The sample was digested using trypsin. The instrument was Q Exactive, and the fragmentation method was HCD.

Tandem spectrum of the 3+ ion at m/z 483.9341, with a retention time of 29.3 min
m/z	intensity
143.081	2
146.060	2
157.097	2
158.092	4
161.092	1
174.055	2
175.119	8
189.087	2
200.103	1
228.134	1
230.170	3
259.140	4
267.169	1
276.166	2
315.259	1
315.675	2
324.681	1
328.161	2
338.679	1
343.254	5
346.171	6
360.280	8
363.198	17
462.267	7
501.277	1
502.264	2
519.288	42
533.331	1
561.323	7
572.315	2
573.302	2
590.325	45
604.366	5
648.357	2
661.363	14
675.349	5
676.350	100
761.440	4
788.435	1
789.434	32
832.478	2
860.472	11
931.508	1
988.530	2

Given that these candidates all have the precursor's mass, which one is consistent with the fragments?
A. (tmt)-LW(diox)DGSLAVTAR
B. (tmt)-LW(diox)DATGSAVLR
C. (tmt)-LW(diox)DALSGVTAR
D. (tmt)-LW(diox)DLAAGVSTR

(tmt)-LW(diox)DLAAGVSTR, labeled D.

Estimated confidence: 90%
Ion assignments: b3 = 676.350, y6 = 590.325, y5 = 519.288, b4 = 789.434, y3 = 363.198, y7 = 661.363, b5 = 860.472, y1 = 175.119, y4 = 462.267, b2 = 561.323, y3-NH3 = 346.171, b1 = 343.254, y2-NH3 = 259.140, a4 = 761.440, y1-NH3 = 158.092, whole tag = 230.170, y2 = 276.166, ST internal = 189.087, AA internal = 143.081, a5 = 832.478, a3 = 648.357, b7 = 988.530, y6-NH3 = 573.302, y5-NH3 = 502.264, GV internal = 157.097, y6-H2O = 572.315, a1 = 315.259, y5-H2O = 501.277, AGV internal = 228.134, b6 = 931.508, AAG internal = 200.103, ST-CO internal = 161.092, a2 = 533.331